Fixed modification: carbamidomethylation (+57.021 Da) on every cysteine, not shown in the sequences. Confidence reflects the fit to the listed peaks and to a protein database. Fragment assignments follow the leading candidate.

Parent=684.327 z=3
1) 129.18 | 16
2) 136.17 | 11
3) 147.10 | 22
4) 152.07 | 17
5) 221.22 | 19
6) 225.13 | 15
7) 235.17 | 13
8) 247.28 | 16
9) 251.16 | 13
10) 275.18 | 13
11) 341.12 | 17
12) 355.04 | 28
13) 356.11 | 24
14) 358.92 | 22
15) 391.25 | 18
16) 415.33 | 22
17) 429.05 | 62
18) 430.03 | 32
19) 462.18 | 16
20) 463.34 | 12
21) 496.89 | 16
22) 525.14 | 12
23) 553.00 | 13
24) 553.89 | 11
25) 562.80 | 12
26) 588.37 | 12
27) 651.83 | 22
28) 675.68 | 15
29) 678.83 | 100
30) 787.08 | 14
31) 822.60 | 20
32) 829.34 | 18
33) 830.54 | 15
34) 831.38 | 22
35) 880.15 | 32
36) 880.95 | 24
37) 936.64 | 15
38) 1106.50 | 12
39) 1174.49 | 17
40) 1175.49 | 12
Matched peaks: y(1)-H2O (129.18); y(1) (147.10); a(1) (152.07); b(2)-H2O (275.18); y(3) (391.25); y(7)^2 (415.33); y(11)-H2O^3 (429.05); y(4) (462.18); b(8)^2 (496.89); y(11)^2 (651.83); y(7) (829.34); y(15)^2 (880.15); y(16)^2 (936.64); b(9)-NH3 (1106.50); y(10) (1174.49); y(10)+i (1175.49)
Best candidate: (ac)-HLVENNKDMVHDDAPFK
Assignment confidence: 30%
Lower-ranked matches: HLVENNK(ac)DMVHDDAPFK (10%); anything else (60%)
The peaks do not settle the modification site.
Neutral mass: 2049.959 Da

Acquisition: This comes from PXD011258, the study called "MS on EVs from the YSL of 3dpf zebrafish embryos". The sample derives from Danio rerio. Embryos dissociated with collagenase I; exosomes isolated from supernatant by ultracentrifugation; GFP-trap enrichment; nanoLC C18 100 min gradient on Orbitrap Fusion, HCD with ion trap MS2. Experimental condition: material: extracellular vesicles. The enzyme used for digestion was trypsin. MS/MS on LTQ Orbitrap, fragmentation by HCD. Expect fragment mass errors of up to 0.5 m/z.